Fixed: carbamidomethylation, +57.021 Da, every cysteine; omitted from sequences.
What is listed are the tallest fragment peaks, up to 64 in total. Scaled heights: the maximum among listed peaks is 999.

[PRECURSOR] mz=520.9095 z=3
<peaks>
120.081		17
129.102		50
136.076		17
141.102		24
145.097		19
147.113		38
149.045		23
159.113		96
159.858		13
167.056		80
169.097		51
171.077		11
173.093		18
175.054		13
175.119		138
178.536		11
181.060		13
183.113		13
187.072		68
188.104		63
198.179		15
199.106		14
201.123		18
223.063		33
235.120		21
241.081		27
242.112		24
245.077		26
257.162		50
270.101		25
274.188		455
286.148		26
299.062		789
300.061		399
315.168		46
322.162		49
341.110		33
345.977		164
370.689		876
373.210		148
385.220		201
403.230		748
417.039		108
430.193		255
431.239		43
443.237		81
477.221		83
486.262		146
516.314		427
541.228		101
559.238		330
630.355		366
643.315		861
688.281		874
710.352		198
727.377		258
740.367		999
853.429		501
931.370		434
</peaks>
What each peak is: b2-NH3 at 169.097, y1 at 175.119, internal-GE at 187.072, internal-ED at 245.077, y2-NH3 at 257.162, y2 at 274.188, b3 at 315.168, y3-H2O at 385.220, y3 at 403.230, b4 at 430.193, y4 at 516.314, b5-H2O at 541.228, b5 at 559.238, y5 at 630.355, b6 at 688.281, y6-NH3 at 727.377, b8 at 931.370
Sequence: KGEDEEENNLEVR (near certain, 99%)
Molecular formula: C62H101N19O28 | Precursor error: +0.2 ppm | Matched intensity: 44% | Bond coverage: 9 of 12 | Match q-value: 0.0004 | Protein match: Dolichyl-diphosphooligosaccharide--protein glycosyltransferase subunit 1 (RPN1, P04843) | Order taken from the database: K1-E3, E7-N8

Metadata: Sample organism: Homo sapiens. Recorded for this sample: clinical group: ovarian cancer metastasis; extract: ECM enrichment, urea solubilization, trypsin digest. Proteins were subjected to digestion with trypsin. The data come from Q Exactive.